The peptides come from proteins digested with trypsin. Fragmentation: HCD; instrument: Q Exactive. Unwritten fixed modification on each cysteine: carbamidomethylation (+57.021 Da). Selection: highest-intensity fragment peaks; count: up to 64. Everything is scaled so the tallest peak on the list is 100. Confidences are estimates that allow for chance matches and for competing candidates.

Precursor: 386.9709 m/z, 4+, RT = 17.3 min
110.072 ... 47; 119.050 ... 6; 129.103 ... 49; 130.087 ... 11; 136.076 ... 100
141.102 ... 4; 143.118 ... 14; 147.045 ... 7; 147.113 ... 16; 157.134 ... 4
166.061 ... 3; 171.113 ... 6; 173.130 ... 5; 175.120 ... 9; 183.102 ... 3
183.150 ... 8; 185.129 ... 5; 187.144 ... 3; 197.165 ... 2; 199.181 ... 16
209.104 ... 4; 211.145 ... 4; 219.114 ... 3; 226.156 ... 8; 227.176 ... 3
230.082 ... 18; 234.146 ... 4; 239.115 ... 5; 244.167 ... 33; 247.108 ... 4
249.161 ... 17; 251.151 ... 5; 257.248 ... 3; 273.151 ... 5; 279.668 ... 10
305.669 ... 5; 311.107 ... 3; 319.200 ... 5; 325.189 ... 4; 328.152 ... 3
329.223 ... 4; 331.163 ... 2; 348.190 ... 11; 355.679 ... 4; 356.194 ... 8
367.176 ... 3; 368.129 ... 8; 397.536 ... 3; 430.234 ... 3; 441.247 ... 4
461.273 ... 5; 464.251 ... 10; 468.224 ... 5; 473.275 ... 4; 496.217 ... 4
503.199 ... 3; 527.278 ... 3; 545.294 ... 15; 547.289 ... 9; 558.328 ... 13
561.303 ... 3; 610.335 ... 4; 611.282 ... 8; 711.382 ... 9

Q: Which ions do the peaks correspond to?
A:
147.113  y1
234.146  y2
348.190  y3
461.273  y4
558.328  y5
279.668  y5++
527.278  y10++
397.536  y11+++
129.103  y1-H2O
130.087  y1-NH3
331.163  y3-NH3
325.189  int(PIN)
110.072  imm. H

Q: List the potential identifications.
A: {"LKLHADTAHPINSK": 0.99}

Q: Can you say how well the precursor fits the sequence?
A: Error in ppm: +4.8 (calculated m/z 386.9690).

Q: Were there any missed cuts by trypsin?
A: Total missed: 1 (after K2).

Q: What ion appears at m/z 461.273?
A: At m/z 461.273 the ion is y4, which denotes the last 4 residues (INSK), charge 1+.